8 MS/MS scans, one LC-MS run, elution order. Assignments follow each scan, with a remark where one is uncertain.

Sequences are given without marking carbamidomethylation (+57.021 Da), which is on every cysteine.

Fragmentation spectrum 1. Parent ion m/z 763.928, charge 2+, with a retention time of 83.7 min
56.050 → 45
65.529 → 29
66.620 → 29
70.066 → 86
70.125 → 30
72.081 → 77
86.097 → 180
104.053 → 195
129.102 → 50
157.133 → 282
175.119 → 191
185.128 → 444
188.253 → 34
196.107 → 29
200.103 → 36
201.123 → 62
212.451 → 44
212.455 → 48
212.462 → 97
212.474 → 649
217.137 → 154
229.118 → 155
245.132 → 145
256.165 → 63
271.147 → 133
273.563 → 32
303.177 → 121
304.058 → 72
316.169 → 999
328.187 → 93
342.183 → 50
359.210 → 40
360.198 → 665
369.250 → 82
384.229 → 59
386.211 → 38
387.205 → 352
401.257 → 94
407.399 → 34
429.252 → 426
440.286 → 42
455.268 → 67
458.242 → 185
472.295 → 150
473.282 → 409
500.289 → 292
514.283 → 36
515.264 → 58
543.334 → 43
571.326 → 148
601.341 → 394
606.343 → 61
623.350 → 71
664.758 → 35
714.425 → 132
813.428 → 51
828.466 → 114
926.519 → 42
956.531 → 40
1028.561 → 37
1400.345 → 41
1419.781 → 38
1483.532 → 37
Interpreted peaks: 86.097 (imm(L/I)); 104.053 (imm(M)); 157.133 (a2+); 175.119 (y1+); 185.128 (b2+); 200.103 (internal AQ); 217.137 (internal IM-CO); 245.132 (internal IM); 256.165 (internal LAA); 303.177 (y2+); 316.169 (b3+); 360.198 (y3+); 387.205 (internal MLAA); 401.257 (a4+); 429.252 (b4+); 455.268 (y4-H2O+); 472.295 (a5+); 473.282 (y4+); 500.289 (b5+); 514.283 (y9++); 543.334 (a6+); 571.326 (b6+); 601.341 (y5+); 606.343 (y11++); 714.425 (y6+); 813.428 (b8+); 828.466 (y7+); 926.519 (b9+); 956.531 (y8+)
Match: AIMLAAQNIQLGQR (0.99)
Modifications: none; Share of listed intensity explained: 71%; Protein match: acetyl-CoA C-acetyltransferase (CNAG_02918, J9VME3); Neutral mass: 1525.841 Da

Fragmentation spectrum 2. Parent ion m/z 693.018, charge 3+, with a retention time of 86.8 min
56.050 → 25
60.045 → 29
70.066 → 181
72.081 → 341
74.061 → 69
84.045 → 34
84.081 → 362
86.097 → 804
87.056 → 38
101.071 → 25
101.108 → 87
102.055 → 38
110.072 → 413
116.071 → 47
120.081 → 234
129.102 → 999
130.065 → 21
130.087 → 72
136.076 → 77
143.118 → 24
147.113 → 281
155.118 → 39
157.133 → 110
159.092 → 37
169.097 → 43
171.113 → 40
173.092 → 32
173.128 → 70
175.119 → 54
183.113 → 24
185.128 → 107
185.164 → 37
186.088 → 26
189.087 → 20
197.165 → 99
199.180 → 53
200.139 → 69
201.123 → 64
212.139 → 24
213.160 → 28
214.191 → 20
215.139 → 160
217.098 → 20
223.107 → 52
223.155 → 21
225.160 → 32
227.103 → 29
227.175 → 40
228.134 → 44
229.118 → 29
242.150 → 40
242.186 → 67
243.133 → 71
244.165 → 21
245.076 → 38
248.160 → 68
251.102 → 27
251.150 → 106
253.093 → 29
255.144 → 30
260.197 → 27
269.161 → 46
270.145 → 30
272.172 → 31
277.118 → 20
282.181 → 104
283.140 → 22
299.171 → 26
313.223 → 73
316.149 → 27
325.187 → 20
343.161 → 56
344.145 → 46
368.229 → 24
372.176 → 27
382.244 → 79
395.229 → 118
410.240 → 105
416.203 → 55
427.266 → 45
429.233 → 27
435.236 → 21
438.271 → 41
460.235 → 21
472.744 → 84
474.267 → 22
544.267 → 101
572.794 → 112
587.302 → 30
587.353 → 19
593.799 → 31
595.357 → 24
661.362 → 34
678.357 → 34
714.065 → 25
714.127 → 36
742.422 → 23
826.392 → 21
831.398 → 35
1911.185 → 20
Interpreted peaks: 60.045 (imm(S)); 70.066 (imm(P)); 74.061 (y1++); 84.045 (imm(E-H2O)); 84.081 (imm(K-NH3)); 86.097 (imm(L/I)); 87.056 (imm(N)); 101.108 (a1+); 102.055 (imm(E)); 110.072 (imm(H)); 116.071 (y2-NH3++); 120.081 (imm(F)); 129.102 (y1-H2O+); 130.087 (y1-NH3+); 147.113 (y1+); 214.191 (a2+); 225.160 (b2-NH3+); 242.186 (b2+); 248.160 (y2+); 283.140 (internal ANP); 299.171 (internal IAN); 313.223 (b3+); 395.229 (y3+); 410.240 (b4-NH3+); 416.203 (y7++); 427.266 (b4+); 435.236 (internal LHPS); 472.744 (y8++); 595.357 (b6+); 742.422 (b7+); 831.398 (y7+)
Match: KIANPAFFEDLHPSDFTK (0.99)
Modifications: none; Share of listed intensity explained: 57%; Protein match: Calnexin (CNE1, J9VLH0); Neutral mass: 2076.032 Da

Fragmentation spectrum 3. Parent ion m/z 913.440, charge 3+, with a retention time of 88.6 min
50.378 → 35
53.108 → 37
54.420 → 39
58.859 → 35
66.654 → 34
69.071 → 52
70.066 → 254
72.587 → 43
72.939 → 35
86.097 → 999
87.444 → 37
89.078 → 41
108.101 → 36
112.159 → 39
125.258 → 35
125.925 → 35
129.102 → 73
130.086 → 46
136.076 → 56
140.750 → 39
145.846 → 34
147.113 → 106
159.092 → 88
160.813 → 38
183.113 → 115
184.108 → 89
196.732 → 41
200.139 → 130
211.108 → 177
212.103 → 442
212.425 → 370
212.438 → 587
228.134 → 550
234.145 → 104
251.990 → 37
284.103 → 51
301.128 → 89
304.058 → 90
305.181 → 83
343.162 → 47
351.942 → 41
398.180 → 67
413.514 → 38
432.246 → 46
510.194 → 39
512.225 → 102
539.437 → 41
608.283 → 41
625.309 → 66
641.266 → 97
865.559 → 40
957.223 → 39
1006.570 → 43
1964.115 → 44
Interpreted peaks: 70.066 (imm(P)); 86.097 (imm(L/I)); 129.102 (y1-H2O+); 130.086 (y1-NH3+); 136.076 (imm(Y)); 147.113 (y1+); 159.092 (imm(W)); 184.108 (internal NP-CO); 200.139 (a2+); 211.108 (b2-NH3+); 212.103 (internal NP); 228.134 (b2+); 234.145 (y2+); 301.128 (internal NW); 305.181 (y3+); 398.180 (internal PNW); 512.225 (internal NPNW); 608.283 (b5-NH3+); 625.309 (b5+); 641.266 (internal PNWNE)
Match: INPNWNEPTSDEIYDQKFEIASK (0.60)
Neutral mass: 2737.298 Da

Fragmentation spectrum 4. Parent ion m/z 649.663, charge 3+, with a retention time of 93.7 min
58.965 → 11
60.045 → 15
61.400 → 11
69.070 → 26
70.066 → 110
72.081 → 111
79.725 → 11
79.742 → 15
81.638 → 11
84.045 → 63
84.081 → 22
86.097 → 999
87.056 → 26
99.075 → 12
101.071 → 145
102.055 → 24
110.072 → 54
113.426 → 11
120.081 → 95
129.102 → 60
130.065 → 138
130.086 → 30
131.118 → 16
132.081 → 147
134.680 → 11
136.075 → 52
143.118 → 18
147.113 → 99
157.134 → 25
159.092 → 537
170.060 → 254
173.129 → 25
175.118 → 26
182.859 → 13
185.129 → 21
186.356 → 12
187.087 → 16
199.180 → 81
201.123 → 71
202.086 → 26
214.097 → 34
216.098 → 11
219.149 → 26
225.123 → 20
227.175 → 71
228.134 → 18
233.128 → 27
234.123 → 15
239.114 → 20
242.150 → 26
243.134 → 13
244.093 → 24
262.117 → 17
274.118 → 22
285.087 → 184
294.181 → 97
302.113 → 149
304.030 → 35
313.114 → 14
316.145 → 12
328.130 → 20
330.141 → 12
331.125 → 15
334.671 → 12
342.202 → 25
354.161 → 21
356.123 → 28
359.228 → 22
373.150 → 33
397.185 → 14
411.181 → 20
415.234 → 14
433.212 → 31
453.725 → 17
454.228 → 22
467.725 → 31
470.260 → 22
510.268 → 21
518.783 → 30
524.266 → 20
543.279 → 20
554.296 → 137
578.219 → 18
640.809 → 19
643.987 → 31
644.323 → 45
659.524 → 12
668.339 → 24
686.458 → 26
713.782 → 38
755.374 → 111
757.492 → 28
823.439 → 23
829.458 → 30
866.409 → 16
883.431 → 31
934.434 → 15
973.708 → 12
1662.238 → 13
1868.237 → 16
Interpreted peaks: 60.045 (imm(S)); 70.066 (imm(P)); 84.045 (imm(Q-NH3)); 84.081 (imm(K-NH3)); 86.097 (imm(L/I)); 87.056 (imm(N)); 101.071 (imm(Q)); 110.072 (imm(H)); 120.081 (imm(F)); 129.102 (y1-H2O+); 130.086 (y1-NH3+); 136.075 (imm(Y)); 147.113 (y1+); 157.134 (internal AL-CO); 159.092 (imm(W)); 185.129 (internal AL); 199.180 (internal LI-CO); 216.098 (internal QS); 227.175 (internal LI); 228.134 (internal GGL); 239.114 (internal TH); 242.150 (internal IQ); 274.118 (a2+); 294.181 (y2+); 302.113 (b2+); 330.141 (internal QSN); 334.671 (y5++); 373.150 (b3+); 433.212 (y7-H2O++); 554.296 (y4+); 643.987 (parent-NH3+++); 644.323 (parent-NH3+++ isotope); 668.339 (y5+); 755.374 (y6+); 823.439 (y15++); 866.409 (y7-NH3+); 883.431 (y7+)
Match: WDALTHGGLIQSNPYFK (0.99)
Modifications: none; Share of listed intensity explained: 62%; Protein match: Heparinase II/III family protein (CNAG_01854, J9VZG6); Neutral mass: 1945.967 Da

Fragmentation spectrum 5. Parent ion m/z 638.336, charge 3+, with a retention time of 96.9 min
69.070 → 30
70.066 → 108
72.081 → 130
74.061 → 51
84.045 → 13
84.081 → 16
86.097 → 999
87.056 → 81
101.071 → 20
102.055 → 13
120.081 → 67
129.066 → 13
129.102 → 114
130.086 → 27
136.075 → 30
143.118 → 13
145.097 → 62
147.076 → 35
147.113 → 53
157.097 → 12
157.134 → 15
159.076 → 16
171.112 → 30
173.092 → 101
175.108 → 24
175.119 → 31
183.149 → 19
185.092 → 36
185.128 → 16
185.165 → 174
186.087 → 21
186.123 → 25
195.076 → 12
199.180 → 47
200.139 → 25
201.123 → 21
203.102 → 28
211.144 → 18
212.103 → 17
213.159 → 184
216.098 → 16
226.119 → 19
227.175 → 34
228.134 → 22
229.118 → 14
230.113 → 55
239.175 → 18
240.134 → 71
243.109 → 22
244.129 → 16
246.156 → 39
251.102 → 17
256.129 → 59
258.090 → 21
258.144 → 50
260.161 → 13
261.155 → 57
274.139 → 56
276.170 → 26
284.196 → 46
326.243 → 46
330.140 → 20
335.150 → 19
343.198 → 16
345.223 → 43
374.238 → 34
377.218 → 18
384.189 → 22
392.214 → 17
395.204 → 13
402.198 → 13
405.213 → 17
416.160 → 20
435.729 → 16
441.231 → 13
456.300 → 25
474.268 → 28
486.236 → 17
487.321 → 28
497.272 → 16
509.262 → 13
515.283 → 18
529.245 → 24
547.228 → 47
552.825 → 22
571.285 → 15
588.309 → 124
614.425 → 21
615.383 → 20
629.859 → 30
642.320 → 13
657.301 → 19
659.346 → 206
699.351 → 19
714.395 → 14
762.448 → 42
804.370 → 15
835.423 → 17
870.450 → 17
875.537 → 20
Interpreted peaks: 70.066 (imm(P)); 72.081 (imm(V)); 84.045 (imm(E-H2O)); 86.097 (imm(L/I)); 87.056 (imm(N)); 101.071 (internal GA-CO); 102.055 (imm(E)); 129.066 (internal GA); 143.118 (a2+); 157.134 (internal AL-CO); 159.076 (internal SA); 171.112 (b2+); 175.119 (y1+); 183.149 (internal IP-CO); 185.128 (internal AL); 186.087 (internal AN); 200.139 (internal NI-CO); 201.123 (internal LS); 211.144 (internal IP); 216.098 (internal SGA); 228.134 (internal NI); 229.118 (internal EV); 240.134 (internal LSG-H2O); 243.109 (internal GAN); 246.156 (y2+); 258.090 (internal PC); 258.144 (internal LSG); 284.196 (b3+); 330.140 (internal SGAN); 345.223 (y3+); 416.160 (internal PCSA); 474.268 (y4+); 529.245 (internal PCSAL); 571.285 (y5-NH3+); 588.309 (y5+); 642.320 (y6-NH3+); 659.346 (y6+); 699.351 (b7+)
Match: LGIPCSALSGANIANEVAR (0.99)
Modifications: only the fixed ones; Share of listed intensity explained: 53%; Protein match: Glycerol-3-phosphate dehydrogenase [NAD(+)] (CNAG_00121, J9VD92); Neutral mass: 1911.986 Da

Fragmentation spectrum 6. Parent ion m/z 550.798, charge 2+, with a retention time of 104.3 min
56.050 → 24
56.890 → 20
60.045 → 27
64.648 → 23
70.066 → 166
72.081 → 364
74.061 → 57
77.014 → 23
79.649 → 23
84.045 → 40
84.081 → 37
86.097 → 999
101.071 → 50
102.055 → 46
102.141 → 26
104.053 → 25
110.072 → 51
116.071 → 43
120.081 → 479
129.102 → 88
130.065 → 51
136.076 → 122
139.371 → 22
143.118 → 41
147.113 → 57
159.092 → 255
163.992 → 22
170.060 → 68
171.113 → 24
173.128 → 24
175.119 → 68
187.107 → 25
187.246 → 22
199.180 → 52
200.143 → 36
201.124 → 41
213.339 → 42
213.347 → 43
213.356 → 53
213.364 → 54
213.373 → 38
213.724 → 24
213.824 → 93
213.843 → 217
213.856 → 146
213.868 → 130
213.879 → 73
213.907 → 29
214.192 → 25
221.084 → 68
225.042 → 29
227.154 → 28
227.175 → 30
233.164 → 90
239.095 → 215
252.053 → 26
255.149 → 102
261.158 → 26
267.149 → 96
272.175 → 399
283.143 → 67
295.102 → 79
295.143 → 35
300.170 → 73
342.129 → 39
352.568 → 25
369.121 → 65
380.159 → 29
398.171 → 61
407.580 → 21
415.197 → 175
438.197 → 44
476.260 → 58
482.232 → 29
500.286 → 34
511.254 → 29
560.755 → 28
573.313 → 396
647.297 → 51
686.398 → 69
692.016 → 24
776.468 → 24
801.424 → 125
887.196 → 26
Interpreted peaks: 70.066 (imm(P)); 86.097 (imm(L/I)); 120.081 (imm(F)); 159.092 (imm(W)); 175.119 (y1+); 272.175 (a2+); 300.170 (b2+); 415.197 (b3+); 476.260 (y4+); 573.313 (y5+); 686.398 (y6+); 801.424 (y7+)
Match: WLDLPPGFR (0.99)
Modifications: none; Share of listed intensity explained: 45%; Protein match: Cupin 2 conserved barrel domain-containing protein (CNAG_03999, J9VLP1); Neutral mass: 1099.581 Da

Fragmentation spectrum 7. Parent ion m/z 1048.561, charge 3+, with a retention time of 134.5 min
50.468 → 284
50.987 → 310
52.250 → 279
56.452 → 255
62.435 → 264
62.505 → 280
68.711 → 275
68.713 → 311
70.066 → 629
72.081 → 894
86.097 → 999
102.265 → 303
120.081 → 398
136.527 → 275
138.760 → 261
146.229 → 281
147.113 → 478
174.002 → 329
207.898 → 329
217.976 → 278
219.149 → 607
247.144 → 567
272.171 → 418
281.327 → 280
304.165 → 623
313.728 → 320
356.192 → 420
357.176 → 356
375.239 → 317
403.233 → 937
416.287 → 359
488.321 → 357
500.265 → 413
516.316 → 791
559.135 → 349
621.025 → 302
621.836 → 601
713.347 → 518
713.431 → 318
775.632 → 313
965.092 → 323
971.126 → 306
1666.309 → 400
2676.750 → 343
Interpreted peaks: 70.066 (imm(P)); 72.081 (imm(V)); 86.097 (imm(L/I)); 120.081 (imm(F)); 147.113 (y1+); 304.165 (b3+); 357.176 (internal APTS); 375.239 (a4+); 403.233 (b4+); 416.287 (y4+); 488.321 (a5+); 516.316 (b5+); 621.836 (y13++)
Match: GVFVIPTNQAILVAEYDAPTSAGEANVVVAK (0.60)
Neutral mass: 3142.661 Da

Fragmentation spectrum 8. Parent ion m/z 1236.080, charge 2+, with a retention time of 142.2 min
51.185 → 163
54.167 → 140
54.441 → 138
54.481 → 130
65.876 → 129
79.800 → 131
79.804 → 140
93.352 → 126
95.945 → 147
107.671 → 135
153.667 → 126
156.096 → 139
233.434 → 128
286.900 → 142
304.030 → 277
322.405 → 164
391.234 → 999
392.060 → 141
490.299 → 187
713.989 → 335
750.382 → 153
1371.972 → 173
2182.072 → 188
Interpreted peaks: 391.234 (y3+); 490.299 (y4+); 750.382 (y6-NH3+)
Match: EEFDAILDDEDEGLIYNVPFK (0.60)
Neutral mass: 2470.145 Da

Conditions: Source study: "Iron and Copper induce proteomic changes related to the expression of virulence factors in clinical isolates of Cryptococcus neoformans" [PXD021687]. The sample was sourced from Cryptococcus neoformans VNI. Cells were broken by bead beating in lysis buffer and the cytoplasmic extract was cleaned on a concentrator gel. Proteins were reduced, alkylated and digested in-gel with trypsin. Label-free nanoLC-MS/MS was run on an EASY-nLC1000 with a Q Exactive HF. Enzymatic digestion was performed using trypsin. Spectrometer: Q Exactive HF.